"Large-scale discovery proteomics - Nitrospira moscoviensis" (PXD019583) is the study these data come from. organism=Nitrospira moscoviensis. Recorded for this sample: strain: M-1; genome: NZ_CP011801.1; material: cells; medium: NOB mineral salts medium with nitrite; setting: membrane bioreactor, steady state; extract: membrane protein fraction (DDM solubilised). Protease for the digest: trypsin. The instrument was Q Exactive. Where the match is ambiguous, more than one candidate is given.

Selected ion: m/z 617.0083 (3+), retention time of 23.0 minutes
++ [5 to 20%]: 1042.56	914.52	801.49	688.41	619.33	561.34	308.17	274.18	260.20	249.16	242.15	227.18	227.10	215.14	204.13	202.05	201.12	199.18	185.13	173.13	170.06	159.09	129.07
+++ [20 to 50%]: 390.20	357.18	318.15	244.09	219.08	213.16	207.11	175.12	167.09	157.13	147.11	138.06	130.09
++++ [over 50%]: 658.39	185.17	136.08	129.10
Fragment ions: 175.12 [y1 +R]; 561.34 [y5]; 658.39 [y6 +P]; 1042.56 [y10]; 213.16 [b2 +VL]; 185.17 [a2]; 159.09 [immonium W]
Leading candidate: VLTWLH[Carbamidomethyl]QGAQPSVTVR
Confidence in the match: 0.30
Next best: [Carbamidomethyl]-VLTWLHQGAQPSVTVR (0.05)
Same sequence; the site is what is uncertain.